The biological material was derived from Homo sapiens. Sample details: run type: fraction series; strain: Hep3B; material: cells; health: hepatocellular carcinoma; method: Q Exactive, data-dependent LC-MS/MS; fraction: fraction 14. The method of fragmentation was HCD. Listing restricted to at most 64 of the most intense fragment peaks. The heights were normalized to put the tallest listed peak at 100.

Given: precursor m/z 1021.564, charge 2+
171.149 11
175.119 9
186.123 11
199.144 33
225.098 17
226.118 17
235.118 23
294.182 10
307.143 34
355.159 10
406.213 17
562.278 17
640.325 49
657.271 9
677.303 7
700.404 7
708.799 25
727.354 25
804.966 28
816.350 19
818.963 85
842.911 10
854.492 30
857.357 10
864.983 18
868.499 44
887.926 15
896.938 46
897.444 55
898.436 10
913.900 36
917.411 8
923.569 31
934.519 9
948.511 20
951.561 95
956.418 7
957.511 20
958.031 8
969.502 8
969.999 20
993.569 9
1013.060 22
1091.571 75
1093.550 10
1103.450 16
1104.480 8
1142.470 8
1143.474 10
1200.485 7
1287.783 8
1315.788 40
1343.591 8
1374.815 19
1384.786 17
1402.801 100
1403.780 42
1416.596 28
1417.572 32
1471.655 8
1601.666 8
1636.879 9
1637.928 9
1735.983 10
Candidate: ALEGLRPTIPPGISPHVC(cam)K - highly likely
PTMs: carbamidomethylation on C18
Formula: C91H152N26O25S
Intensity explained: 50%
Cleavages seen: 7 of 18
Measured neutral mass: 2041.113 Da
Residues the ladder does not order: A1-E3, G4-I9, P10-I13, P15-H16
Fragment ions: {"235.118": "internal PH", "307.143": "y2", "406.213": "y3", "640.325": "y5", "727.354": "y6", "818.963": "b16^2+", "864.983": "y16^2+", "868.499": "b17^2+", "923.569": "a9", "948.511": "b18^2+", "951.561": "b9", "1013.060": "precursor-NH3^2+", "1091.571": "y10", "1287.783": "a13", "1315.788": "b13", "1374.815": "a14", "1384.786": "b14-H2O", "1402.801": "b14", "1735.983": "b17"}